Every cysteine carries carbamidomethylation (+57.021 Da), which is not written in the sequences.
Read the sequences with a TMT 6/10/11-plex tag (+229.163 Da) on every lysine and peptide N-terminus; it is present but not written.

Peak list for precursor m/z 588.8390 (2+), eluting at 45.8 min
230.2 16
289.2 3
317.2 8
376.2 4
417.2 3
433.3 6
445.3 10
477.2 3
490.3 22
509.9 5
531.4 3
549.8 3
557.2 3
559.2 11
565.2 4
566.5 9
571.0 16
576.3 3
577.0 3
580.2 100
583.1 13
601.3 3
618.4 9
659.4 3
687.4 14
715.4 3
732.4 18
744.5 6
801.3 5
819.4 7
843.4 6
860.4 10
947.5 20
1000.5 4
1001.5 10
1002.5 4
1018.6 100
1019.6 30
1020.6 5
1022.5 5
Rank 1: SQNQGGK
Est. probability: 0.99
Modified residues: only the fixed ones | Calculated mass: 1175.6664 Da | Bonds covered: 6 of 6 | From protein: Glutathione S-transferase P (Gstp1, P04906) | Species: Rattus norvegicus | Specificity: one end was not made by the enzyme | Order not fixed by the main ion series: none
Explained peaks:
230.2 16 n/a
289.2 3 a1
317.2 8 b1
376.2 4 y1
417.2 3 a2
433.3 6 y2
445.3 10 b2
477.2 3 n/a
490.3 22 y3
509.9 5 n/a
531.4 3 a3
549.8 3 n/a
557.2 3 n/a
559.2 11 b3
565.2 4 n/a
566.5 9 n/a
571.0 16 n/a
576.3 3 n/a
577.0 3 n/a
580.2 100 precursor-H2O^2+
583.1 13 n/a
601.3 3 y4-NH3
618.4 9 y4
659.4 3 a4
687.4 14 b4
715.4 3 y5-NH3
732.4 18 y5
744.5 6 b5
801.3 5 b6
819.4 7 n/a
843.4 6 y6-NH3
860.4 10 y6
947.5 20 n/a
1000.5 4 n/a
1001.5 10 n/a
1002.5 4 n/a
1018.6 100 n/a
1019.6 30 n/a
1020.6 5 n/a
1022.5 5 n/a

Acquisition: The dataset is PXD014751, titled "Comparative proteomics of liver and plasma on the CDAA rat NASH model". Organism of origin: Rattus norvegicus. Experimental condition: strain: Han Wistar (RjHan:WI); time: 12 weeks on diet; diet: CDAA and CSAA animals mixed in one TMT plex. enzyme=trypsin. Measured on Orbitrap Fusion Lumos (CID). Fragment masses are of low resolution, good to about 0.5 m/z.